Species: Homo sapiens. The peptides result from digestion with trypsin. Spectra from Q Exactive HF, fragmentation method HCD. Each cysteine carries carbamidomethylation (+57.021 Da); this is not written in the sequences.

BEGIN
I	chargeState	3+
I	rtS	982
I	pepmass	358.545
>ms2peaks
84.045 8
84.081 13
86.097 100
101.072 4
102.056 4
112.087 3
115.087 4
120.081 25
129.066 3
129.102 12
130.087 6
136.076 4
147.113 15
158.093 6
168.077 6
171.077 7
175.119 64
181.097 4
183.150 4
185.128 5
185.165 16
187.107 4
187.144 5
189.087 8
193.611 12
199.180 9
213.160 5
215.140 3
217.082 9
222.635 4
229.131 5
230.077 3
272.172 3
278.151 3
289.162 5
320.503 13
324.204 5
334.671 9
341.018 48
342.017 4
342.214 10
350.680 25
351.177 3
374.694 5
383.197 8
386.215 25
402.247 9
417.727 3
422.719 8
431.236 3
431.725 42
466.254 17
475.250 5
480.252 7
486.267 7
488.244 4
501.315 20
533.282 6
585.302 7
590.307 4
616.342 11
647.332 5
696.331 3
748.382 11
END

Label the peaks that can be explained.
86.097 → Imm-L/I
185.165 → a_2
147.113 → y_1
84.081 → Imm-K-NH3
129.102 → y_1-H2O
748.382 → y_6
84.045 → Imm-E-H2O
422.719 → y_7-NH3++
130.087 → y_1-NH3
213.160 → b_2
374.694 → y_6++
647.332 → y_5
102.056 → Imm-E
431.236 → y_7++

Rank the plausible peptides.
  VLLTEENKK	almost certain, 99%

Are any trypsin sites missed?
Number missed: 1, directly after K8.

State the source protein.
Serine/threonine-protein kinase MRCK alpha (CDC42BPA, Q5VT25), residues 770 to 778.

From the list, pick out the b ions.
b2.

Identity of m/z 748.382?
m/z 748.382 is due to y_6, that is, the last 6 residues (TEENKK), charge 1+.